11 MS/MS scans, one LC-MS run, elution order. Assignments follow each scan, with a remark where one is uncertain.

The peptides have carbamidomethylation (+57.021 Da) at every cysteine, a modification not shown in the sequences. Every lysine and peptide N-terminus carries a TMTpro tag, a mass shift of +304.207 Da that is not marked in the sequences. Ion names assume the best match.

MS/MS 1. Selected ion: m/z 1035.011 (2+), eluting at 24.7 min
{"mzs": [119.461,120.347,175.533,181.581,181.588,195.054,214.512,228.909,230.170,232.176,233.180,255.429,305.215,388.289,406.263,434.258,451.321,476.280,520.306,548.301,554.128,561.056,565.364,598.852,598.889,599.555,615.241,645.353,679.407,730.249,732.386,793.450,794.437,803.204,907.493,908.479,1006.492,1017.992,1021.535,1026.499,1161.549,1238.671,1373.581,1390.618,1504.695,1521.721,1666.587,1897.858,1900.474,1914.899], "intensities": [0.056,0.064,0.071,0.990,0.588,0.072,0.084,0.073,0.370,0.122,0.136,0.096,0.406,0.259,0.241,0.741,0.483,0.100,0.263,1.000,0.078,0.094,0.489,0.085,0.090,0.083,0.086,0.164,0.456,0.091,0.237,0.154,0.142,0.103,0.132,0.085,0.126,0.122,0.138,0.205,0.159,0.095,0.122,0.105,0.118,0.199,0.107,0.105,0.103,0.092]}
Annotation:
305.22 → whole tag
406.26 → a1
434.26 → b1
451.32 → y1
520.31 → a2
548.30 → b2
565.36 → y2
615.24 → internal PSSNN(deam)N
645.35 → b3
679.41 → y3
732.39 → b4
793.45 → y4
907.49 → y5
1021.54 → y6
1026.50 → p-NH3 2+
1373.58 → b10-NH3
1390.62 → b10
1504.70 → y11-NH3
1521.72 → y11
Best match: ENPSSNN(deam)NNNNNK 0.35; else ENPSSNNNNN(deam)NNK 0.35; else ENPSSN(deam)NNNNNNK 0.10; else ENPSSNNNN(deam)NNNK 0.05

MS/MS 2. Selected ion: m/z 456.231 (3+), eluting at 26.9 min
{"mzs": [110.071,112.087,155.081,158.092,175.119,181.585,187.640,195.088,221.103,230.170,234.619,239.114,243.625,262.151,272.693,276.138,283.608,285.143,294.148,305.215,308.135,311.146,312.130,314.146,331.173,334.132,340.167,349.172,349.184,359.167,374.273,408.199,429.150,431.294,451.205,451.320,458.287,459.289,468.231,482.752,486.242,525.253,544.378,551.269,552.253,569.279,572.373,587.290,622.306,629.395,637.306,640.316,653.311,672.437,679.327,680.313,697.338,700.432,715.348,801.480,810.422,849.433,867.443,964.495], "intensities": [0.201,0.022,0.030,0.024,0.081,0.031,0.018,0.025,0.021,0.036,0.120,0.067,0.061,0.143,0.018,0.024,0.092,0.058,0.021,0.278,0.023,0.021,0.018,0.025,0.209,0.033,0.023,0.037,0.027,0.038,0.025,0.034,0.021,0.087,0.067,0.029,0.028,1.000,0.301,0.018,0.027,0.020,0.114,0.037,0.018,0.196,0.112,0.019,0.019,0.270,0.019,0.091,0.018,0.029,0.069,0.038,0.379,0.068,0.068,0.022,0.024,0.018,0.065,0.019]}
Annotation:
110.07 → immonium H
112.09 → immonium R-NH3
158.09 → y1-NH3
175.12 → y1
221.10 → internal TH-H2O
234.62 → y4-H3PO4 2+
239.11 → internal TH
262.15 → y2
283.61 → y4 2+
285.14 → y5-H3PO4 2+
305.22 → whole tag
331.17 → y3-H3PO4
334.13 → y5 2+
349.17 → y7-H3PO4 2+
374.27 → a1
429.15 → y3
431.29 → a2
459.29 → b2
468.23 → y4-H3PO4
544.38 → a3
569.28 → y5-H3PO4
572.37 → b3
629.40 → b4
640.32 → y6-H3PO4
672.44 → a5
697.34 → y7-H3PO4
700.43 → b5
801.48 → b6
810.42 → y8-H3PO4
867.44 → y9-H3PO4
Best match: PGIGATHS(ph)SR 0.95

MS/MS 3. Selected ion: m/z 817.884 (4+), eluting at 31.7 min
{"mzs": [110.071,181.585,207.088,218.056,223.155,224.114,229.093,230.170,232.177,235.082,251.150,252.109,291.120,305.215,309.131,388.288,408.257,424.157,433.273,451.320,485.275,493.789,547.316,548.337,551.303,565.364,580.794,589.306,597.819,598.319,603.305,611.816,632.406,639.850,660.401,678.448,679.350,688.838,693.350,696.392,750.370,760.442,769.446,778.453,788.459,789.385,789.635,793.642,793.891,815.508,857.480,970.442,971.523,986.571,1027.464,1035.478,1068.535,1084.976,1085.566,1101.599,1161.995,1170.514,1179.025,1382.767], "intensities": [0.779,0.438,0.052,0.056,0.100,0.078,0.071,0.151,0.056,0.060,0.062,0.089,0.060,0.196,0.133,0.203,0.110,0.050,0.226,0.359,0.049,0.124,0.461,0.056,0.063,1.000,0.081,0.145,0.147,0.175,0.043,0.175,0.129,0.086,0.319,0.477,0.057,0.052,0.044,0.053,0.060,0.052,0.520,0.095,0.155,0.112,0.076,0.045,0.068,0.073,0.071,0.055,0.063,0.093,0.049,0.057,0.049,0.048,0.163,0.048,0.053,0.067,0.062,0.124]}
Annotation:
110.07 → immonium H
223.16 → internal HI-CO
224.11 → internal NH-CO
229.09 → internal NN
251.15 → internal HI
252.11 → internal NH
305.22 → whole tag
309.13 → internal GNH
408.26 → y4 2+
424.16 → internal N(deam)GNH
433.27 → b1
451.32 → y1
485.28 → y6-NH3 2+
493.79 → y6 2+
547.32 → b2
548.34 → y2-NH3
551.30 → y7 2+
565.36 → y2
611.82 → b8-H3PO4 2+
632.41 → a3
660.40 → b3
678.45 → y3
693.35 → b9-H3PO4 2+
750.37 → b10-H3PO4 2+
788.46 → b4
815.51 → y4
857.48 → b5-H3PO4
971.52 → b6-H3PO4
986.57 → y6
1035.48 → b15-H3PO4 2+
1085.57 → b7-H3PO4
1101.60 → y7
Best match: QNIQS(ph)NNHYNNNNNNN(deam)GNHINK 0.90

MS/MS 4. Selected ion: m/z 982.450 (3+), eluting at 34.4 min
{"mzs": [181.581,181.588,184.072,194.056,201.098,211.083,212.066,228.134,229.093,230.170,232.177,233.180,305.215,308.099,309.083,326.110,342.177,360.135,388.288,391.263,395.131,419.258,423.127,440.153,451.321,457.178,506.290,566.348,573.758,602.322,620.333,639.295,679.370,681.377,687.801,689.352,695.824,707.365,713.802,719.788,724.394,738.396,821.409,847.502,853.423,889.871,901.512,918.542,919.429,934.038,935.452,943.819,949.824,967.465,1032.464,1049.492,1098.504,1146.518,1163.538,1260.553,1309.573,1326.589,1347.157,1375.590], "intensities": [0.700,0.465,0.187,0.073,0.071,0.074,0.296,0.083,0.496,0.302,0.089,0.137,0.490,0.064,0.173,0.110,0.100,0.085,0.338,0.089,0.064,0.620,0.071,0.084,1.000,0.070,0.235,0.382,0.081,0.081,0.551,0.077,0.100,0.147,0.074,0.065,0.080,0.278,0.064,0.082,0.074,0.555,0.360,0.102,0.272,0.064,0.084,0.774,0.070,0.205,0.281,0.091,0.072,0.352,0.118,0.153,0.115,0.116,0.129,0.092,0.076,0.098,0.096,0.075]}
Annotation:
201.10 → internal NN-CO
228.13 → internal NI
229.09 → internal NN
305.22 → whole tag
342.18 → internal NNI
360.14 → internal NNM
391.26 → a1
419.26 → b1
451.32 → y1
457.18 → internal NNNN
506.29 → b2
566.35 → y2
602.32 → b3-H2O
620.33 → b3
679.37 → a4
681.38 → y3
689.35 → b4-H2O
707.37 → b4
738.40 → y4
821.41 → b5
853.42 → y5
935.45 → b6
967.47 → y6
1032.46 → b7-NH3
1049.49 → b7
1098.50 → y7
1146.52 → b8-NH3
1163.54 → b8
1260.55 → b9-NH3
1309.57 → y9-NH3
1326.59 → y9
Best match: NSNSNNNNNNNINNMNDGDDK via the M+1 peak 0.95

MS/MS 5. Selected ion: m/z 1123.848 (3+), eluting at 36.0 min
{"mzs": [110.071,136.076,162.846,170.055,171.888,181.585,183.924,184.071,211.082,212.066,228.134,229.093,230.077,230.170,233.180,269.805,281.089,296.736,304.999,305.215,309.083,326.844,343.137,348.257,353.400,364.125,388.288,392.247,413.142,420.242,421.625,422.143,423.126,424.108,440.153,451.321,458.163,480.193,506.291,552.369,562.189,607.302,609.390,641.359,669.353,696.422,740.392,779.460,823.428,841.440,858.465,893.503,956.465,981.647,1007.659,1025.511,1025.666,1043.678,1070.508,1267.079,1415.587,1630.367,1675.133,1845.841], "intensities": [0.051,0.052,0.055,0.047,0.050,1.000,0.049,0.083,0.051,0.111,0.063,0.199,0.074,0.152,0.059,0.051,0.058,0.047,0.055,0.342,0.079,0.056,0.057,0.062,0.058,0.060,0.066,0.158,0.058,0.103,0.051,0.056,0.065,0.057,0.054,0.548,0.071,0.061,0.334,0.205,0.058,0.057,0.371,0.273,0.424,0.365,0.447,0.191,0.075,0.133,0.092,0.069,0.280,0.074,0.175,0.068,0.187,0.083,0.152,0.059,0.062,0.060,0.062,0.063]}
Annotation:
136.08 → immonium Y
228.13 → internal NL
229.09 → internal NN
230.08 → internal DN
305.22 → whole tag
343.14 → internal NNN
392.25 → b1
451.32 → y1
458.16 → internal NN(deam)NN
506.29 → b2
552.37 → y2
609.39 → y3
641.36 → a3
669.35 → b3
696.42 → y4
740.39 → b4
779.46 → y5-CH4SO
823.43 → b5-H2O
841.44 → b5
893.50 → y6-CH4SO
956.47 → b6
1070.51 → b7
Best match: SNYATDNSNN(deam)NNNNLNNNNNM(ox)SGTK via the M+1 peak 0.10; else SNYATDNSNNNNNN(deam)LNNNNNM(ox)SGTK via the M+1 peak 0.10; else SNYATDNSN(deam)NNNNNLNNNNNM(ox)SGTK via the M+1 peak 0.10; else SNYATDNSNNNN(deam)NNLNNNNNM(ox)SGTK via the M+1 peak 0.10

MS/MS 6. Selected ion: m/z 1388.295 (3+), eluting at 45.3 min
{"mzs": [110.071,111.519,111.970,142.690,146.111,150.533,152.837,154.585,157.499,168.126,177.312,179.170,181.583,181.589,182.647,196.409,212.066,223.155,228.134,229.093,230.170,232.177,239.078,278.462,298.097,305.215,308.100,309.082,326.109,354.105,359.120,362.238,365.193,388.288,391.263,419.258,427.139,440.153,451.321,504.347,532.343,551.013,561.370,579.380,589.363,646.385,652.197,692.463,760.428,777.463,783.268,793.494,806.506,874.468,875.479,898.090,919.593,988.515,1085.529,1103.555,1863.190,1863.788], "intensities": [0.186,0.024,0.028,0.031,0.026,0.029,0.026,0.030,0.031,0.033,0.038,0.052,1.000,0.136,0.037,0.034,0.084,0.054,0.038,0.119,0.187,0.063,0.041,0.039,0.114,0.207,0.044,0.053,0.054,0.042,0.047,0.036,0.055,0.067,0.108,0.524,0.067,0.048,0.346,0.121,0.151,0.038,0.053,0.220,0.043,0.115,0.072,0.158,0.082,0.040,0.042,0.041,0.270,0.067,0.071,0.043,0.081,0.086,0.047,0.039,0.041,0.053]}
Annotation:
110.07 → immonium H
228.13 → internal IN
229.09 → internal NN
298.10 → internal CH
305.22 → whole tag
359.12 → internal NDE
365.19 → internal HIN
391.26 → a1
419.26 → b1
427.14 → internal ECH
451.32 → y1
504.35 → a2
532.34 → b2
561.37 → y2-H2O
579.38 → y2
646.39 → b3
692.46 → y3
760.43 → b4
806.51 → y4
874.47 → b5
875.48 → b5 M+1
919.59 → y5
988.52 → b6
1085.53 → b7-NH3
Best match: NINNNNNNDNNNNNDNNNNNNDECHINIQK via the M+2 peak 0.40; else NINNNNN(deam)NDNNNNNDNNNNNNDECHINIQK via the M+1 peak 0.10

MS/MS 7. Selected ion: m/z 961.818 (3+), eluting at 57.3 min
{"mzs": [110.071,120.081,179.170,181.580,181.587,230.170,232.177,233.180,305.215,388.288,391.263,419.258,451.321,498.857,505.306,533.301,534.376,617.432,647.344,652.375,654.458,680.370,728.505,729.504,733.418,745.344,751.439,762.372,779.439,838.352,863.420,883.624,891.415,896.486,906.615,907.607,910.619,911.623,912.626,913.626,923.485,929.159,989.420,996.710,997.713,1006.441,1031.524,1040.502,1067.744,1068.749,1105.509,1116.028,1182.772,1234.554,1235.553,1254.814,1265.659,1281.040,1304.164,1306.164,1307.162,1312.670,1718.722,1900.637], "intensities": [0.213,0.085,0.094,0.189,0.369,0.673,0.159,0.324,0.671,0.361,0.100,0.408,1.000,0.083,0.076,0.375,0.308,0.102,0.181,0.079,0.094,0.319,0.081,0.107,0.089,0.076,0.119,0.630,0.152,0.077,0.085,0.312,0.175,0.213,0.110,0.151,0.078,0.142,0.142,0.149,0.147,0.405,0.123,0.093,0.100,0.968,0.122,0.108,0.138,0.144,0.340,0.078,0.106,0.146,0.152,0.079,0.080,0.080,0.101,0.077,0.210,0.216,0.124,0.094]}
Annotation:
305.22 → whole tag
391.26 → a1
419.26 → b1
451.32 → y1
498.86 → y3 2+
505.31 → a2
533.30 → b2
534.38 → y4 2+
617.43 → internal ALK
647.34 → b3
745.34 → b4-NH3
762.37 → b4
863.42 → a5
883.62 → y2
891.42 → b5
989.42 → b6-NH3
996.71 → y3
997.71 → y3 M+1
1006.44 → b6
1067.74 → y4
1068.75 → y4 M+1
1105.51 → b7
1182.77 → y5
1234.55 → b8
1235.55 → b8 M+1
Best match: NNNDEDVES(ph)NNADALKK via the M+1 peak 0.95

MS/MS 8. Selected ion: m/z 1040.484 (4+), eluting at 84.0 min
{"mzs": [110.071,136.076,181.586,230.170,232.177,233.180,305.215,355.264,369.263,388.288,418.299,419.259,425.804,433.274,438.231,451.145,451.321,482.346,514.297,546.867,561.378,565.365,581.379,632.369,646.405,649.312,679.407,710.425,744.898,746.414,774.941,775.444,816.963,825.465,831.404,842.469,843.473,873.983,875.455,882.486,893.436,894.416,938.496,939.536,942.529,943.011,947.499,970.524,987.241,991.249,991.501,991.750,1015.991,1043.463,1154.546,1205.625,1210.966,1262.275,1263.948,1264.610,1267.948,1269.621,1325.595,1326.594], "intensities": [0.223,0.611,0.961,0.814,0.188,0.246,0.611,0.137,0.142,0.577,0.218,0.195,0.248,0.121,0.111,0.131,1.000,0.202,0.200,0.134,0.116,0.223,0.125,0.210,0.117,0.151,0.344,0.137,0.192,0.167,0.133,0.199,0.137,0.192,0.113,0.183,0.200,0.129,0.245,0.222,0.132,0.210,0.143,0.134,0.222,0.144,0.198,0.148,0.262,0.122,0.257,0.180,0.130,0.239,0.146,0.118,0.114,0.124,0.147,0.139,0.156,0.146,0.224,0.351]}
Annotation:
136.08 → immonium Y
305.22 → whole tag
369.26 → b1 2+
425.80 → b2 2+
451.32 → y1
482.35 → b3 2+
514.30 → y5 2+
546.87 → b4 2+
581.38 → b5-H3PO4 2+
710.43 → b7-H3PO4 2+
774.94 → b8-H3PO4 2+
775.44 → b8-H3PO4 2+ M+1
825.47 → b9-H3PO4 2+
882.49 → b10-H3PO4 2+
894.42 → y11 2+
1043.46 → y14-H3PO4 2+
Best match: KIIES(ph)EEETNINS(ph)DDEEEEEEYQRK via the M+1 peak 0.90

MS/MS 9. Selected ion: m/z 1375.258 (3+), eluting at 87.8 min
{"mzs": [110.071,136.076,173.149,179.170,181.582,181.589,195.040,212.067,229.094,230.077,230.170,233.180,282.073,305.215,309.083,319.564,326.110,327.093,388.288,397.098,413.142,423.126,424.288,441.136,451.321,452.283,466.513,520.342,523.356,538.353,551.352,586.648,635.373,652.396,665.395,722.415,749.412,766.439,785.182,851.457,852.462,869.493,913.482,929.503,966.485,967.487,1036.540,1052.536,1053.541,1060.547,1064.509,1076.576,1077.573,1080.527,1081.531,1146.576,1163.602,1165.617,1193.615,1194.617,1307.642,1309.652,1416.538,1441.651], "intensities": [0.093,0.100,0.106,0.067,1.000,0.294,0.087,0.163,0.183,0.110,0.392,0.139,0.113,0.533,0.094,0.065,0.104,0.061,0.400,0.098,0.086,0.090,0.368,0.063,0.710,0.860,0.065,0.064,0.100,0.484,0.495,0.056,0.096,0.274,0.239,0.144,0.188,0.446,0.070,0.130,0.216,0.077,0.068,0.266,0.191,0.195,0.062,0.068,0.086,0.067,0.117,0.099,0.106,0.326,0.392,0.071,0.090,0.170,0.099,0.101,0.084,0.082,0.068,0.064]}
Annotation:
136.08 → immonium Y
229.09 → internal NN
230.08 → internal DN
305.22 → whole tag
424.29 → a1
451.32 → y1
452.28 → b1
520.34 → y2-H2O
523.36 → a2
538.35 → y2
551.35 → b2
635.37 → y3-NH3
652.40 → y3
665.40 → b3
722.42 → b4
749.41 → y4-NH3
766.44 → y4
851.46 → b5
852.46 → b5 M+1
929.50 → y5
966.49 → b6
967.49 → b6 M+1
1052.54 → a7
1053.54 → a7 M+1
1076.58 → y6
1077.57 → y6 M+1
1080.53 → b7
1081.53 → b7 M+1
1146.58 → y7-NH3
1163.60 → y7
1165.62 → a8
1193.62 → b8
1194.62 → b8 M+1
Best match: FVNGEDNINNNNNNDNNNDS(ph)DNNSFYNNSK via the M+1 peak 0.65

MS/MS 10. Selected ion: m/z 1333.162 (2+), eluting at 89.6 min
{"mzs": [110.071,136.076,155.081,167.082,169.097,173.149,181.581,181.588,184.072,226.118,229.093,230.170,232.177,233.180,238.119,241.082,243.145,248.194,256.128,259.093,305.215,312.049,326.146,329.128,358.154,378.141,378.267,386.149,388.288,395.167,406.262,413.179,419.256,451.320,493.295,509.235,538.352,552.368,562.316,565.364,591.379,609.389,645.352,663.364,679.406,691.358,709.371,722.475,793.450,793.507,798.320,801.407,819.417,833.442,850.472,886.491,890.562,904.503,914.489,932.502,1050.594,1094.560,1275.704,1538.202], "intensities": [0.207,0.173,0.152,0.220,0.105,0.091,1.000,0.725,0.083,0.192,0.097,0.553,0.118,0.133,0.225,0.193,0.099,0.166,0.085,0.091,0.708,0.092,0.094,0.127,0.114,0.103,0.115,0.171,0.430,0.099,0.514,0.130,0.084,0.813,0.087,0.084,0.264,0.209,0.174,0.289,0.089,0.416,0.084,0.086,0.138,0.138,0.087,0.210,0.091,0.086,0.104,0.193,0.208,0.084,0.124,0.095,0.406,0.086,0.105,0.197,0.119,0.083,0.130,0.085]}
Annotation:
305.22 → whole tag
378.27 → a1
406.26 → b1
451.32 → y1
493.30 → b2
562.32 → b3-H3PO4
565.36 → y2
679.41 → y3
691.36 → b4-H3PO4
793.45 → y4
819.42 → b5-H3PO4
833.44 → y5-NH3
850.47 → y5
932.50 → b6-H3PO4
Best match: TSS(ph)EQLLNSLNNEGNNNK via the M+1 peak 0.95

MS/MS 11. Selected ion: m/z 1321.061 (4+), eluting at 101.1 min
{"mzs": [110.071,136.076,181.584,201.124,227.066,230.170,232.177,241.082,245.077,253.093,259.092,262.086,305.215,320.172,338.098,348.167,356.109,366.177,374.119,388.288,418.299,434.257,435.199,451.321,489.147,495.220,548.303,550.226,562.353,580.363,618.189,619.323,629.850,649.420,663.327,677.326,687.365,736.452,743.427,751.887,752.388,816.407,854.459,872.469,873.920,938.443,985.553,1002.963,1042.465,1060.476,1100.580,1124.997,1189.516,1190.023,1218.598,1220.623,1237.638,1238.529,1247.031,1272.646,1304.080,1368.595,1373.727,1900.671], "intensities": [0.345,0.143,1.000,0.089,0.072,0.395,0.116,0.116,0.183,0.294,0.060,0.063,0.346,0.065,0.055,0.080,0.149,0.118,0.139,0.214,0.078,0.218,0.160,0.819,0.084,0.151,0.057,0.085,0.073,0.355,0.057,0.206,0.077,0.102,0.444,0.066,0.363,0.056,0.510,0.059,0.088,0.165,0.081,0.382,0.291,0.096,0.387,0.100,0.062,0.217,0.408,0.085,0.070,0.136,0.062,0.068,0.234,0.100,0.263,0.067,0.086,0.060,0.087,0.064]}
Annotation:
110.07 → immonium H
136.08 → immonium Y
227.07 → internal DE-H2O
241.08 → internal EE-H2O
245.08 → internal DE
253.09 → internal HD
259.09 → internal EE
262.09 → internal NM(ox)
305.22 → whole tag
356.11 → internal DEE-H2O
366.18 → internal IHD
374.12 → internal DEE
434.26 → b1
451.32 → y1
489.15 → internal DEED
495.22 → internal HDLE
548.30 → b2
562.35 → y2-H2O
580.36 → y2
619.32 → y7 2+
629.85 → b5 2+
663.33 → b3
687.37 → b6 2+
743.43 → y3
751.89 → b7 2+
752.39 → b7 2+ M+1
816.41 → b8 2+
854.46 → y4-H2O
872.47 → y4
873.92 → b9 2+
938.44 → b10 2+
985.55 → y5
1002.96 → b11 2+
1060.48 → b12 2+
1100.58 → y6
1125.00 → b13 2+
1189.52 → b14 2+
1190.02 → b14 2+ M+1
1220.62 → y7-NH3
1237.64 → y7
1238.53 → b15-NH3 2+
1247.03 → b15 2+
1373.73 → b6
Best match: ENDKYDEEDEEDEEDIEEDNM(ox)NYMDS(ph)IHDLEYEK via the M+1 peak 0.45; else ENDKYDEEDEEDEEDIEEDNMNY(ph)M(ox)DSIHDLEYEK via the M+1 peak 0.30; else ENDKYDEEDEEDEEDIEEDNM(ox)NY(ph)MDSIHDLEYEK via the M+1 peak 0.20

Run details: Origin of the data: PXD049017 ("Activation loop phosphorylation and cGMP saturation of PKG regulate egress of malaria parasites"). The material is from Plasmodium falciparum 3D7. The study examines how stimulation loop phosphorylation (T695) and cGMP binding regulate the Plasmodium falciparum cGMP-dependent protein kinase PKG during egress. Schizonts from a PKG-GFP control line and rapamycin-treated T695A and T695E mutant lines were synchronised with compound 2, released for 15 minutes, and profiled by TMTpro 18-plex phosphoproteomics. All conditions are mixed in each run. The proteins had been digested by trypsin. Acquired on Orbitrap Eclipse with HCD.